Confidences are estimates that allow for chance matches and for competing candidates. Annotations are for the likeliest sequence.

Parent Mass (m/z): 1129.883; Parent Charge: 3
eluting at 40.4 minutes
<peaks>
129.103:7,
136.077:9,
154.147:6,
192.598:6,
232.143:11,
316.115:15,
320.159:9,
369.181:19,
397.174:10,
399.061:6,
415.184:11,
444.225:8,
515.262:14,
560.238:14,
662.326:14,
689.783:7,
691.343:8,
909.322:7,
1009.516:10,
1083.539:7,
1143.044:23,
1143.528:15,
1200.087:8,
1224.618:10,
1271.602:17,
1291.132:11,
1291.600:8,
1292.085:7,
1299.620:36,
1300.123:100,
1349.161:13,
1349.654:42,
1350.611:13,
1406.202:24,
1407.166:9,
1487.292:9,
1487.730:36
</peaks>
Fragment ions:
136.077 → imm(Y)
232.143 → y2
316.115 → b3
397.174 → b4-H2O
415.184 → b4
444.225 → y4
515.262 → y5
560.238 → b5-H2O
662.326 → y6
691.343 → b6
1009.516 → y9
1224.618 → y11
1291.132 → y24-NH3++
1299.620 → y24++
1300.123 → y24++ 13C
1349.161 → y25++
What it could be:
1) EEGVYLVGGSLPERDGDQVYNTSFIFAPDGR, fairly confident
Modifications: none
Chemical formula: C150H223N39O51
Calculated mass: 3386.6055 Da
Share of listed intensity explained: 51%
Cleavages seen: 10 of 30
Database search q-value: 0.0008
Neutral mass: 3386.627 Da

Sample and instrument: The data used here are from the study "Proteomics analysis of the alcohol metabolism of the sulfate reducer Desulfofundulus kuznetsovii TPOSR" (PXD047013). The biological material was derived from Desulfofundulus sp. TPOSR. The protease here was trypsin. Fragment spectra were generated by HCD and measured on Orbitrap Exploris 480.